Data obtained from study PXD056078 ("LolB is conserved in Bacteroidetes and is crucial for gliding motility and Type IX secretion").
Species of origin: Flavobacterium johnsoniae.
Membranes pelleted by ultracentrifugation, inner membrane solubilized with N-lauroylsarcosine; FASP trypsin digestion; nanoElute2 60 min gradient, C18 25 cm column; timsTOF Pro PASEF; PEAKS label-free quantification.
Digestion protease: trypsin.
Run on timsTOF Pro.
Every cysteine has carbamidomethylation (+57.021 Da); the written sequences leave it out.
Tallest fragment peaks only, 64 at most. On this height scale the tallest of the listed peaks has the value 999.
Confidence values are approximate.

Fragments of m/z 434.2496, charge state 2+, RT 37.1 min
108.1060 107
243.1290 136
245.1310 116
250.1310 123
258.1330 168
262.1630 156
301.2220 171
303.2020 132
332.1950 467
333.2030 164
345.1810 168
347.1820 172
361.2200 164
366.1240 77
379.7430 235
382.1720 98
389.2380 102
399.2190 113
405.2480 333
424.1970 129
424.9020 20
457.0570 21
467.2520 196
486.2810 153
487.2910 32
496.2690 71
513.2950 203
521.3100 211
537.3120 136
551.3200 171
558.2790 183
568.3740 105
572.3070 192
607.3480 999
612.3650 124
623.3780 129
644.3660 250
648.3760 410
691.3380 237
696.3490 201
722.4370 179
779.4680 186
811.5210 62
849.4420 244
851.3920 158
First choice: FIAFIEK
Confidence: 70%
Precursor neutral mass: 866.485 Da
Identified fragments:
y5	607.3480
b3	332.1950
y3	389.2380